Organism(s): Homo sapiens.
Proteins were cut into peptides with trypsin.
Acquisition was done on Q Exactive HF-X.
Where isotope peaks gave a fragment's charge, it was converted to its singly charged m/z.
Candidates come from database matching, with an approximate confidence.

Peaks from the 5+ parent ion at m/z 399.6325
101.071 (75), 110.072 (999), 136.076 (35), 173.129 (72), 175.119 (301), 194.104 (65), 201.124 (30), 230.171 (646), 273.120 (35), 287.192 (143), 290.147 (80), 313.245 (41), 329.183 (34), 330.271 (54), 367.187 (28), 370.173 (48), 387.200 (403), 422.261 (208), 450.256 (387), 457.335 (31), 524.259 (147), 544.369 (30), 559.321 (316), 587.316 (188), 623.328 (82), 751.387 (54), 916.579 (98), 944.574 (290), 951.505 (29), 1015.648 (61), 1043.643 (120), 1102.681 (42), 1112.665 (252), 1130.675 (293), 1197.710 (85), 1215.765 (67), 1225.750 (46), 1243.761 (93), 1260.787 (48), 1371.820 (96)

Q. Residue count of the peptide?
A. The peptide has 13 residues.

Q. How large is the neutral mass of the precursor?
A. Take the m/z, subtract 1.00728, multiply what remains by 5, and you get 1993.126 Da.

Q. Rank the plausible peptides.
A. [TMT6plex]-GYHK[TMT6plex]VSLQVHPDR
Probability correct: 99%
Other candidates: -

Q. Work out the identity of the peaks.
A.
101.07 → imm Q
110.07 → imm H
136.08 → imm Y
173.13 → internal SL-CO
175.12 → y_1
194.10 → y_3(2+)
201.12 → internal SL
230.17 → cleaved tag
273.12 → y_2-NH3
287.19 → b_1
290.15 → y_2
329.18 → internal SLQ
367.19 → y_6-H2O(2+)
370.17 → y_3-NH3
387.20 → y_3
422.26 → a_2
450.26 → b_2
457.34 → internal K[TMT6plex]V
524.26 → y_4
544.37 → internal K[TMT6plex]VS
559.32 → a_3
587.32 → b_3
623.33 → y_5
751.39 → y_6
916.58 → a_4
944.57 → b_4
951.51 → y_8
1015.65 → a_5
1043.64 → b_5
1102.68 → a_6
1112.67 → b_6-H2O
1130.68 → b_6
1215.77 → a_7
1225.75 → b_7-H2O
1243.76 → b_7
1371.82 → b_8

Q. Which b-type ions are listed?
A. b1, b2, b3, b4, b5, b6, b7 and b8.

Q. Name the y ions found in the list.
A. y1, y2, y3, y4, y5, y6 and y8.

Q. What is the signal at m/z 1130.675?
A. The peak at m/z 1130.675 is the ion b_6, which here means the first 6 residues (GYHKVS), charge 1+.

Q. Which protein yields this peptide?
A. DnaJ homolog subfamily C member 9 (DNAJC9, Q8WXX5), residues 34 to 46.